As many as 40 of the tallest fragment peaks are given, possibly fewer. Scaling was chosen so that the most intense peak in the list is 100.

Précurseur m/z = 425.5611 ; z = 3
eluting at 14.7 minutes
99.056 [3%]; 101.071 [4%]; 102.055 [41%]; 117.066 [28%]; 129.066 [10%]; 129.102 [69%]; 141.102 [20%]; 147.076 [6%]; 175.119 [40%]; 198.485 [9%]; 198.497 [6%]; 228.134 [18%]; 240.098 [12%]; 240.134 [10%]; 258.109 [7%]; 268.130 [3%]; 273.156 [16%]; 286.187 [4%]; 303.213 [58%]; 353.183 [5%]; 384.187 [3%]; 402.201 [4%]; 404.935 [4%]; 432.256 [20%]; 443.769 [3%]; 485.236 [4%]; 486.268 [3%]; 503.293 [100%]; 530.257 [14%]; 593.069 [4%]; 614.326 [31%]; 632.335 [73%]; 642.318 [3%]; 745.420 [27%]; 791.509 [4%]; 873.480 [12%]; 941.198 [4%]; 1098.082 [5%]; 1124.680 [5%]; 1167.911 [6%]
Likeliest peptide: [Carbamidomethyl]-SKEQLEAEKR (prob. 70%)
Identified fragments:
imm. Q: 101.071
imm. E: 102.055
a1+: 117.066
y1+: 175.119
internal-EQ-H2O: 240.098
internal-EQ: 258.109
b2+: 273.156
y2-NH3+: 286.187
y2+: 303.213
b3-H2O+: 384.187
b3+: 402.201
y3+: 432.256
y4-NH3+: 486.268
y4+: 503.293
b4+: 530.257
y5-H2O+: 614.326
y5+: 632.335
y6+: 745.420
y7+: 873.480

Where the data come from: This one is from Schistosoma mansoni. Sample details: material: esophageal fragment; time: adult, 45 days after mouse infection. Cleaved with trypsin.